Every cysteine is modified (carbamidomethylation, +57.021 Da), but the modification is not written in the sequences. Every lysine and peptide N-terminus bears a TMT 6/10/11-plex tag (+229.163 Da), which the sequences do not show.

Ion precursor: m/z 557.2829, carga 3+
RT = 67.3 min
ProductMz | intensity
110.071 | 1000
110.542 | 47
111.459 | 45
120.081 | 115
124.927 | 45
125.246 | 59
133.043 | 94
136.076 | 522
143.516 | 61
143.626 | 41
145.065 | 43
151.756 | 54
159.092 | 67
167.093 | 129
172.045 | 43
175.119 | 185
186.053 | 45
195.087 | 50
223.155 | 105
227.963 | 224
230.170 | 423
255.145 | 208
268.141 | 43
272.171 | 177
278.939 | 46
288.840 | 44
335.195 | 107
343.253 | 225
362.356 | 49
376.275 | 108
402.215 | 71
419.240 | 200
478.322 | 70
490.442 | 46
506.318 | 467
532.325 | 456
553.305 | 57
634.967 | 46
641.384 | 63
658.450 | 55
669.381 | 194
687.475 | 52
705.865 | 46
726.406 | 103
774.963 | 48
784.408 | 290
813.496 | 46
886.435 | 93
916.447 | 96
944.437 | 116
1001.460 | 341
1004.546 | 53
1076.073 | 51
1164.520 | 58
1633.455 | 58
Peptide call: LYYDCGHLFPR, secure, 99%
Mods: only the fixed ones; Molecular formula: C75[13C]4H113N18[15N]O19S; Calculated monoisotopic mass: 1668.8285 Da; Error: -1.0 ppm; Share of listed intensity explained: 77%; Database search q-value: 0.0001; Protein's organism: Drosophila melanogaster; Measured neutral mass: 1668.827 Da
Peaks accounted for:
110.071 H immonium
136.076 Y immonium
506.318 b2+
532.325 y4+
230.170 cleaved tag
1001.460 b6+
784.408 b4+
343.253 b1+
255.145 y2-NH3+
419.240 y3+
669.381 b3+
175.119 y1+
272.171 y2+
167.093 int(GH-CO)
944.437 b5+
120.081 F immonium
335.195 y5++
726.406 y6+
916.447 a5+
133.043 C(cam) immonium
886.435 y7+
402.215 y3-NH3+
478.322 a2+
641.384 a3+
1164.520 y9+
195.087 int(GH)

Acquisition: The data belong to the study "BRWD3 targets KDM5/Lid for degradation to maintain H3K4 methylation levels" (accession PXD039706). The sample under study is from Drosophila melanogaster. Conditions of this sample: material: embryos; time: 18-24 h after egg laying; extract: anti-HA immunoprecipitation; mixed conditions: BRWD3-HA IP and Oregon-R control IP, 3 replicates each. Protease: trypsin. Measured on Orbitrap Fusion (HCD).